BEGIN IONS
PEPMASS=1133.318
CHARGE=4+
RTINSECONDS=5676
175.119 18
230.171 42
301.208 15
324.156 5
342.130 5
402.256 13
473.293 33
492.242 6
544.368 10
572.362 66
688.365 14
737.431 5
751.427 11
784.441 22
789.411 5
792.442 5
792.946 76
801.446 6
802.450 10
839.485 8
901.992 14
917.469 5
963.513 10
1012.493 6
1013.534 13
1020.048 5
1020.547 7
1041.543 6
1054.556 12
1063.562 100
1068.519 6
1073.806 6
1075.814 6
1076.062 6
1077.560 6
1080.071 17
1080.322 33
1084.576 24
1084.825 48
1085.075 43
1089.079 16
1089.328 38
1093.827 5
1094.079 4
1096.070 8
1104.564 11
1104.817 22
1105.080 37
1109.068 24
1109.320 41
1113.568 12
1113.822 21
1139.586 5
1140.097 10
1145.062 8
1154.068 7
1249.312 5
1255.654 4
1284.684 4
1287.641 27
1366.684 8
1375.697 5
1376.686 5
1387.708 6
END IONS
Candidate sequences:
* (tmt)-ATAVPDSLC(cam)K(tmt)T(ph)PEDIST(ph)PPEGTK(tmt)PC(cam)LQTPVTSER [0.60]
* (tmt)-ATAVPDS(ph)LC(cam)K(tmt)TPEDIST(ph)PPEGTK(tmt)PC(cam)LQTPVTSER [0.25]
* (tmt)-ATAVPDSLC(cam)K(tmt)T(ph)PEDIS(ph)TPPEGTK(tmt)PC(cam)LQTPVTSER [0.05]
Too few site-determining ions to place the modification firmly.
Protein: Ankyrin-2 (Ank2, Q8C8R3)
Protein's organism: Mus musculus
Fragment annotation, taking the likeliest candidate:
- 175.119: y1
- 230.171: whole tag
- 301.208: b1
- 324.156: int PPE
- 342.130: int PED
- 402.256: b2
- 473.293: b3
- 492.242: y4
- 544.368: a4
- 572.362: b4
- 688.365: y6
- 751.427: b10^2
- 784.441: b6
- 789.411: y7
- 792.946: b11-H3PO4^2
- 839.485: int PPEGTK(tmt)
- 901.992: y14^2
- 917.469: y8
- 963.513: b14-H3PO4^2
- 1012.493: b14^2
- 1013.534: y9-NH3
- 1020.048: b15-H3PO4^2
- 1020.547: b15-H3PO4^2 M+1
- 1054.556: y17-H2O^2
- 1063.562: y17^2
- 1105.080: y18-H3PO4^2
- 1145.062: y18-H2O^2
- 1154.068: y18^2
- 1287.641: y11
- 1375.697: y23-H3PO4^2

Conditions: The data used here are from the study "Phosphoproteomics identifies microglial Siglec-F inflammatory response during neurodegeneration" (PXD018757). Organism: Mus musculus. Recorded for this sample: method: TMT labelled, phosphopeptide enrichment, LC-MS/MS. Peptides were produced with trypsin as the protease. Ion dissociation was performed by HCD.